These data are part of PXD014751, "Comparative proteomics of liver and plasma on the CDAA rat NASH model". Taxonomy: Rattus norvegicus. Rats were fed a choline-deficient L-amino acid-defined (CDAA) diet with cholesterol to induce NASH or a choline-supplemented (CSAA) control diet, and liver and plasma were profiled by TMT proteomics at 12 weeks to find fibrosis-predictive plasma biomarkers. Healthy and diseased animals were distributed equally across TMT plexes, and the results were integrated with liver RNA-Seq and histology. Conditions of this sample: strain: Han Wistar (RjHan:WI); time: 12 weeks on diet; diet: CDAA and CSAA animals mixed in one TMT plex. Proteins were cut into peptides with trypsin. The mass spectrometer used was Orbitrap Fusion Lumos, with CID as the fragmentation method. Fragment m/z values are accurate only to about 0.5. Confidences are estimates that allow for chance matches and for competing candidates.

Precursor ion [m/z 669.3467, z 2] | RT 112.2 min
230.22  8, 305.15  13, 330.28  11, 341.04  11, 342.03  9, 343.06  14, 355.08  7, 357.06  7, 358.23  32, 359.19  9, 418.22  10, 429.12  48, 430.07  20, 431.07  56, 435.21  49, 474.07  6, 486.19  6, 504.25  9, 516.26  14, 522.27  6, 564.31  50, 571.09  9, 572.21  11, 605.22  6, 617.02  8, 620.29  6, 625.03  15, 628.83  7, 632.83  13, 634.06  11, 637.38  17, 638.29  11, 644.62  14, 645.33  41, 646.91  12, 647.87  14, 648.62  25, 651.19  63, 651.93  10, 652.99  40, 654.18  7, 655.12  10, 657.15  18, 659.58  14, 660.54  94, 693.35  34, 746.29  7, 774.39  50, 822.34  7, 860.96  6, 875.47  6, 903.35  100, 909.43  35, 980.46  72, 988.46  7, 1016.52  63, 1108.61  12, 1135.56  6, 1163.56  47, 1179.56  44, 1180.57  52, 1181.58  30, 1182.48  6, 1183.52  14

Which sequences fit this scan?
(tmt)-QASEEELFR (0.99)

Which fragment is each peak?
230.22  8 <?>, 305.15  13 <y2-17>, 330.28  11 <a1>, 341.04  11 <?>, 342.03  9 <?>, 343.06  14 <?>, 355.08  7 <?>, 357.06  7 <?>, 358.23  32 <b1>, 359.19  9 <b1 M+1>, 418.22  10 <y3-17>, 429.12  48 <b2>, 430.07  20 <?>, 431.07  56 <?>, 435.21  49 <y3>, 474.07  6 <?>, 486.19  6 <?>, 504.25  9 <?>, 516.26  14 <b3>, 522.27  6 <?>, 564.31  50 <y4>, 571.09  9 <?>, 572.21  11 <?>, 605.22  6 <?>, 617.02  8 <?>, 620.29  6 <?>, 625.03  15 <?>, 628.83  7 <?>, 632.83  13 <?>, 634.06  11 <?>, 637.38  17 <?>, 638.29  11 <?>, 644.62  14 <?>, 645.33  41 <b4>, 646.91  12 <?>, 647.87  14 <?>, 648.62  25 <?>, 651.19  63 <?>, 651.93  10 <?>, 652.99  40 <?>, 654.18  7 <?>, 655.12  10 <?>, 657.15  18 <?>, 659.58  14 <?>, 660.54  94 <p-18^2>, 693.35  34 <y5>, 746.29  7 <a5>, 774.39  50 <b5>, 822.34  7 <y6>, 860.96  6 <?>, 875.47  6 <a6>, 903.35  100 <b6>, 909.43  35 <y7>, 980.46  72 <y8>, 988.46  7 <a7>, 1016.52  63 <b7>, 1108.61  12 <?>, 1135.56  6 <a8>, 1163.56  47 <b8>, 1179.56  44 <?>, 1180.57  52 <?>, 1181.58  30 <?>, 1182.48  6 <?>, 1183.52  14 <?>

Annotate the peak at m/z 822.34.
Ion: y6. m/z: 822.34. Corresponds to the last 6 residues (EEELFR), charge 1+.

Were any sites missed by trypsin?
None present.

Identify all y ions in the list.
y3, y4, y5, y6, y7 and y8.

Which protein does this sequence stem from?
Probable imidazolonepropionase (Amdhd1, D4AAV1), residues 213 to 221 (other genes whose proteins hold it: 1).